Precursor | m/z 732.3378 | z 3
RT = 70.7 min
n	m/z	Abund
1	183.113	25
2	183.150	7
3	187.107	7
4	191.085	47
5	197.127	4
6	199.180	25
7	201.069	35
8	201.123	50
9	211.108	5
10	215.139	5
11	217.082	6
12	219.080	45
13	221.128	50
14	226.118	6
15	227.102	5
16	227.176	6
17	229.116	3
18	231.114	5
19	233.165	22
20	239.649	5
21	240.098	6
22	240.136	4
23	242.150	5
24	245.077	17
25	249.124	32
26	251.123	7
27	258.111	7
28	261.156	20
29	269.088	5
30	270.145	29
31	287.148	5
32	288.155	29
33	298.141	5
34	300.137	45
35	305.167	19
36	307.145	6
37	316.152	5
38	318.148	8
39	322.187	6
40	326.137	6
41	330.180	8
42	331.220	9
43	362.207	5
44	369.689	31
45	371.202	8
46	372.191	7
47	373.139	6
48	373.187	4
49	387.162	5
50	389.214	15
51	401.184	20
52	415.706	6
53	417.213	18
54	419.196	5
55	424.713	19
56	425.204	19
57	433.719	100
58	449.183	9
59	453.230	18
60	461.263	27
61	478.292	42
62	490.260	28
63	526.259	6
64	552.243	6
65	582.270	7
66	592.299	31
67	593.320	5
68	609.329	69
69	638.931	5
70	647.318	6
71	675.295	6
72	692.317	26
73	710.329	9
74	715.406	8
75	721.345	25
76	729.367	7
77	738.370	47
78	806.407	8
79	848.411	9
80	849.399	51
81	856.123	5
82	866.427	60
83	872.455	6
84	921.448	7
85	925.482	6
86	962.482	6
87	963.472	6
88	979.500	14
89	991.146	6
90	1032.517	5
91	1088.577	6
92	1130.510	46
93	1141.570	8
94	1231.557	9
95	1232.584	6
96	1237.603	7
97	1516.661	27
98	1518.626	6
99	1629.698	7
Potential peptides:
1) MSVTFIGNNTC(triox)IQEMFRR [fairly high]
PTMs: trioxidation on C11
Elemental formula: C91H147N27O30S3
Precursor error: -2.4 ppm
Bond coverage: 12 of 17
Precursor neutral mass: 2193.992 Da
Interpreted peaks: int. VT-H2O at 183.113, int. SV at 187.107, a2 at 191.085, b2-H2O at 201.069, int. VT at 201.123, b2 at 219.080, int. TF-CO at 221.128, int. TF-H2O at 231.114, y3(2+) at 239.649, int. QE-H2O at 240.098, int. IQ at 242.150, int. TF at 249.124, int. QE at 258.111, int. SVT-H2O at 270.145, int. SVT at 288.155, b3-H2O at 300.137, y4(2+) at 305.167, b3 at 318.148, y2 at 331.220, int. TFI at 362.207, y5(2+) at 369.689, int. GNNT at 387.162, b4-H2O at 401.184, b4 at 419.196, y6-H2O(2+) at 424.713, y6-NH3(2+) at 425.204, y6(2+) at 433.719, y3-NH3 at 461.263, y3 at 478.292, y7(2+) at 490.260, y4-NH3 at 592.299, y4 at 609.329, y5-NH3 at 721.345, y5 at 738.370, y6-H2O at 848.411, y6-NH3 at 849.399, y6 at 866.427, y7-NH3 at 962.482, y8 at 1130.510, y9 at 1231.557, y12 at 1516.661

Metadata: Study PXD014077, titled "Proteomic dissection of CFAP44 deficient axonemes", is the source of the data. The sample material stems from Leishmania mexicana MHOM/GT/2001/U1103. Recorded for this sample: strain: MHOM/GT/2001/U1103 Cas9 T7; material: flagellar skeletons (axonemes) of promastigotes; genotype: parental (Cas9 T7); extract: detergent- and salt-insoluble flagellar skeleton fraction. Digestion: trypsin. Note that the data were acquired on Q Exactive with HCD fragmentation.